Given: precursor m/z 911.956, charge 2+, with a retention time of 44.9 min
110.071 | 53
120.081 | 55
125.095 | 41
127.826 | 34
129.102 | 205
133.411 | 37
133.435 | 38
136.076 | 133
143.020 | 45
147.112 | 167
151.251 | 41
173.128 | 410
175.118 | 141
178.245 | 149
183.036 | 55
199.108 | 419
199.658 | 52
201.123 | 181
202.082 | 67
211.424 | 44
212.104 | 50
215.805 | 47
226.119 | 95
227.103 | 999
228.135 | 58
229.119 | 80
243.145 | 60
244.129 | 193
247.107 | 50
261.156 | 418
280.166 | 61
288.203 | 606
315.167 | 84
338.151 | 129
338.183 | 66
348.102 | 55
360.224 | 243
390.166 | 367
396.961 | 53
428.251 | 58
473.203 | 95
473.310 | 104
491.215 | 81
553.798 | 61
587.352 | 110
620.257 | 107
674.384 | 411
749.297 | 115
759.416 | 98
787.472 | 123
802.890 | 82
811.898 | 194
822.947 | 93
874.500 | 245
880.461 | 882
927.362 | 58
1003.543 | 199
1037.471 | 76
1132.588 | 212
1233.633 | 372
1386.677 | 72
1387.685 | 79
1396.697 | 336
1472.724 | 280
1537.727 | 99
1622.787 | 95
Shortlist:
1) SLPEYTEESISNLVNK	very strong, 99%
Mods: none
Calculated monoisotopic mass: 1821.8996 Da
Matched intensity: 50%
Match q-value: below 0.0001
Measured neutral mass: 1821.897 Da
Order not fixed by the main ion series: S1-L2, P3-E4
Annotation: y1 = 147.112; y2 = 261.156; y3 = 360.224; y4 = 473.310; y5 = 587.352; y6 = 674.384; y7 = 787.472; y8 = 874.500; y9 = 1003.543; y10 = 1132.588; y11 = 1233.633; y12 = 1396.697; y14 = 1622.787; y14^2 = 811.898; b2 = 201.123; y1-18 = 129.102; y2-18 = 243.145; y2-17 = 244.129; y14-18^2 = 802.890; b3-18 = 280.166; a2 = 173.128; ISN internal = 315.167; PEY internal = 390.166; ISNL internal = 428.251; PEYT internal = 491.215; PEYTE internal = 620.257; PEYTEE internal = 749.297; imm. Y = 136.076

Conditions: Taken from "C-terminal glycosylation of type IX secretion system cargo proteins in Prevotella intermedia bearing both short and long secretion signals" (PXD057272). The biological material was derived from Prevotella intermedia ATCC 25611 = DSM 20706. Conditions of this sample: strain: ATCC 25611; medium: brain-heart infusion and tryptic soy broth with hemin, vitamin K and cysteine; time: 24 h growth. Digestion was done with trypsin. Acquisition was done on Orbitrap Fusion Lumos.